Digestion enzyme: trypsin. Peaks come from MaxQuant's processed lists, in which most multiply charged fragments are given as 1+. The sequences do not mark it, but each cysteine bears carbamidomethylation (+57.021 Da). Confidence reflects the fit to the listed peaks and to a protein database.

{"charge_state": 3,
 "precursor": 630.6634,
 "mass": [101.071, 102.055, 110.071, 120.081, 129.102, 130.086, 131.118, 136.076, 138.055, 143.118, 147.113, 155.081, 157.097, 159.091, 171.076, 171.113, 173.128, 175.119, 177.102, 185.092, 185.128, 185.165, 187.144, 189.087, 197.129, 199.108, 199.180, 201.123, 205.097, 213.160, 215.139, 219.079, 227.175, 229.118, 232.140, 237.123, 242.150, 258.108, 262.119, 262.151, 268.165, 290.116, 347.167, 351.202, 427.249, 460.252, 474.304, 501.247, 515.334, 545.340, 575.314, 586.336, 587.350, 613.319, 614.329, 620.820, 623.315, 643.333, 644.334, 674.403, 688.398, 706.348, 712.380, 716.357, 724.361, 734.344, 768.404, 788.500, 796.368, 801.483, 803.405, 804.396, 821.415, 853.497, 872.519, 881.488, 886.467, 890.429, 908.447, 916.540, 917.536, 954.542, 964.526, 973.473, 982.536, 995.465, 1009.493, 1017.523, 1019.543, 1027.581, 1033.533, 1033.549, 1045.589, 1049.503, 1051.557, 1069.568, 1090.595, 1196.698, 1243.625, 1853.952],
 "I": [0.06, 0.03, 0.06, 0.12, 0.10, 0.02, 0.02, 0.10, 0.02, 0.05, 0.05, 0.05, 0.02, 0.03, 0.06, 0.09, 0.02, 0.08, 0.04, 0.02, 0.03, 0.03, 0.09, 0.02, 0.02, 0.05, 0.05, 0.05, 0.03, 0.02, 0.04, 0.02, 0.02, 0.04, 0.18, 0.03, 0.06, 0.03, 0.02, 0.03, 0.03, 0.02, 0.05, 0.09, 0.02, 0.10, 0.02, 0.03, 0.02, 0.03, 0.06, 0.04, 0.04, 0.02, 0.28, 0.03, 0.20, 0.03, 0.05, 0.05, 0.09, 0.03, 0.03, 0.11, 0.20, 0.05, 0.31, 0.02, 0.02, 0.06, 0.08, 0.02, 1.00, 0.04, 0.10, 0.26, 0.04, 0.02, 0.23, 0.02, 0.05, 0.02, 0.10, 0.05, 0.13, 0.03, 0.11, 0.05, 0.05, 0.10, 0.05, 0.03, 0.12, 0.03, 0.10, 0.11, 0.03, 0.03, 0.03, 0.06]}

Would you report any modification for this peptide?
Nope.

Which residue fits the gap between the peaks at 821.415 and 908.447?
The distance between the peaks is 87.032, which fits the residue mass of serine (S), 87.032.

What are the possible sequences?
KGEWLPGLTSPTYLDGR
Assignment confidence: almost certain
Other contenders: none close

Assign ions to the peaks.
m/z 102.055: imm E
m/z 136.076: imm Y
m/z 143.118: internal GL-CO
m/z 155.081: internal PG
m/z 157.097: internal SP-CO
m/z 159.091: imm W
m/z 171.076: internal TS-H2O
m/z 171.113: internal GL
m/z 175.119: y1
m/z 185.092: internal SP
m/z 187.144: internal LT-CO
m/z 189.087: internal TS
m/z 197.129: internal LT-H2O
m/z 199.108: internal PT
m/z 201.123: internal LD-CO
m/z 215.139: internal LT
m/z 229.118: internal LD
m/z 232.140: y2
m/z 268.165: internal LPG
m/z 347.167: y3
m/z 460.252: y4
m/z 501.247: b4
m/z 586.336: a5
m/z 614.329: b5
m/z 623.315: y5
m/z 706.348: y6-H2O
m/z 724.361: y6
m/z 768.404: b7
m/z 803.405: y7-H2O
m/z 804.396: y7-NH3
m/z 821.415: y7
m/z 853.497: a8
m/z 881.488: b8
m/z 890.429: y8-H2O
m/z 908.447: y8
m/z 954.542: a9
m/z 964.526: b9-H2O
m/z 982.536: b9
m/z 1009.493: y9
m/z 1051.557: b10-H2O
m/z 1069.568: b10